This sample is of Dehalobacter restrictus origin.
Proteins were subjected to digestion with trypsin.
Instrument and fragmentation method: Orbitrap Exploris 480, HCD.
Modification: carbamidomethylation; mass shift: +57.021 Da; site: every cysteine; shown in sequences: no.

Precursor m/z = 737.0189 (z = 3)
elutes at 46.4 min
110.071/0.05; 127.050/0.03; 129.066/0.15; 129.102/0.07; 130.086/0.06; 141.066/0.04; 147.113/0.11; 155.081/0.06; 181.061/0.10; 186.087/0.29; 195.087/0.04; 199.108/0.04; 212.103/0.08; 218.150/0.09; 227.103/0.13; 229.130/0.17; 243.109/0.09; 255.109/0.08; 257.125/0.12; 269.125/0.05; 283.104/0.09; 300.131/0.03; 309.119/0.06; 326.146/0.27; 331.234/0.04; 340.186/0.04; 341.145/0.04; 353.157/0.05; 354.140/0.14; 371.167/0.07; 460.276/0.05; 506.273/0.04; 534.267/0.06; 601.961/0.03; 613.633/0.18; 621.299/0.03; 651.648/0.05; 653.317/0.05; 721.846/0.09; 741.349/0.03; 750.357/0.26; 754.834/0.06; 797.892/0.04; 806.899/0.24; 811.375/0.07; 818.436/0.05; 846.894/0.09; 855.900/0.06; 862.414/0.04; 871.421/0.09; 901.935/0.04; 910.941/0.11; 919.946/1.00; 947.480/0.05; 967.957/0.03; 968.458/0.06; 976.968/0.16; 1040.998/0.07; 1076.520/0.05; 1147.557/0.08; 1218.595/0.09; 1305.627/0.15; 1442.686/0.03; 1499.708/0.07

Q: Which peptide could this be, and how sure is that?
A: GAGANPEIGHSAAEESRDEIAK 99%

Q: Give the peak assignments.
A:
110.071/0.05 H immonium; 127.050/0.03 ?; 129.066/0.15 b2; 129.102/0.07 y1-H2O; 130.086/0.06 y1-NH3; 141.066/0.04 ?; 147.113/0.11 y1; 155.081/0.06 ?; 181.061/0.10 ?; 186.087/0.29 b3; 195.087/0.04 GH internal; 199.108/0.04 PE-CO internal; 212.103/0.08 NP internal; 218.150/0.09 y2; 227.103/0.13 PE internal; 229.130/0.17 a4; 243.109/0.09 GAN internal; 255.109/0.08 ?; 257.125/0.12 b4; 269.125/0.05 ?; 283.104/0.09 ?; 300.131/0.03 ?; 309.119/0.06 ?; 326.146/0.27 ?; 331.234/0.04 y3; 340.186/0.04 PEI internal; 341.145/0.04 NPE internal; 353.157/0.05 b5-H2O; 354.140/0.14 b5-NH3; 371.167/0.07 b5; 460.276/0.05 y4; 506.273/0.04 ?; 534.267/0.06 PEIGH internal; 601.961/0.03 ?; 613.633/0.18 ?; 621.299/0.03 PEIGHS internal; 651.648/0.05 ?; 653.317/0.05 y12^2+; 721.846/0.09 y13^2+; 741.349/0.03 y14-H2O^2+; 750.357/0.26 y14^2+; 754.834/0.06 ?; 797.892/0.04 y15-H2O^2+; 806.899/0.24 y15^2+; 811.375/0.07 ?; 818.436/0.05 y7; 846.894/0.09 ?; 855.900/0.06 ?; 862.414/0.04 y16-H2O^2+; 871.421/0.09 y16^2+; 901.935/0.04 ?; 910.941/0.11 y17-H2O^2+; 919.946/1.00 y17^2+; 947.480/0.05 y8; 967.957/0.03 y18-H2O^2+; 968.458/0.06 y18-NH3^2+; 976.968/0.16 y18^2+; 1040.998/0.07 y20^2+; 1076.520/0.05 y9; 1147.557/0.08 y10; 1218.595/0.09 y11; 1305.627/0.15 y12; 1442.686/0.03 y13; 1499.708/0.07 y14

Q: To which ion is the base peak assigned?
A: The signal at m/z 919.946 corresponds to y17^2+, namely the last 17 residues (PEIGHSAAEESRDEIAK), charge 2+.

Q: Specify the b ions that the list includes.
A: b2, b3, b4 and b5.

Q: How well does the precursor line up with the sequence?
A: m/z calculated: 737.0208. Resulting error: -2.6 ppm.